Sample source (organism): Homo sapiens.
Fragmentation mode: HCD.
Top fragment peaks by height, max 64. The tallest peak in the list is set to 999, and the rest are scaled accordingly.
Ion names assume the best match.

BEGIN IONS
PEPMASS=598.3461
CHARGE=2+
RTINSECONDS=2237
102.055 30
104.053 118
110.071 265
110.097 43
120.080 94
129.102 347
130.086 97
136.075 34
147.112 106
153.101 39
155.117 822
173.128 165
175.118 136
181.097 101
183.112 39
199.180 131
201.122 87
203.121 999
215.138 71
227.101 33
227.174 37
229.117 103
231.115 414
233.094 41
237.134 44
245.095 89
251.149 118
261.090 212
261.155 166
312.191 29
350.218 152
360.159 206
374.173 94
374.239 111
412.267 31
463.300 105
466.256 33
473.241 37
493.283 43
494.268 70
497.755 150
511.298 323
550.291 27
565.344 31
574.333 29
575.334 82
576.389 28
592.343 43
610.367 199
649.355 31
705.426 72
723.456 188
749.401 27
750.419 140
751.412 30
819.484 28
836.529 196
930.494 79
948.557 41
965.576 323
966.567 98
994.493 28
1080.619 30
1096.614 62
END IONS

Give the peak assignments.
- 102.055: E immonium
- 104.053: M immonium
- 110.071: H immonium
- 129.102: y1-H2O
- 130.086: y1-NH3
- 147.112: y1
- 199.180: int LL-CO
- 203.121: a2
- 227.174: int LL
- 231.115: b2
- 233.094: int ME-CO
- 237.134: int VH
- 251.149: int HL
- 261.090: int ME
- 261.155: y2
- 350.218: int LVH
- 360.159: b3
- 374.173: int MEL
- 374.239: y3
- 463.300: int LLVH
- 473.241: b4
- 493.283: y4-H2O
- 494.268: y4-NH3
- 511.298: y4
- 610.367: y5
- 723.456: y6
- 836.529: y7
- 948.557: y8-NH3
- 965.576: y8
- 1096.614: y9

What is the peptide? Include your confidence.
VMELLVHLNK
Estimated probability: 99%

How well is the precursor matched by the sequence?
Theoretical m/z = 598.3470, thus error = -1.5 ppm.

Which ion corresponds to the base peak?
For m/z 203.121, the assignment is a2: the first 2 residues (VM), charge 1+, minus CO.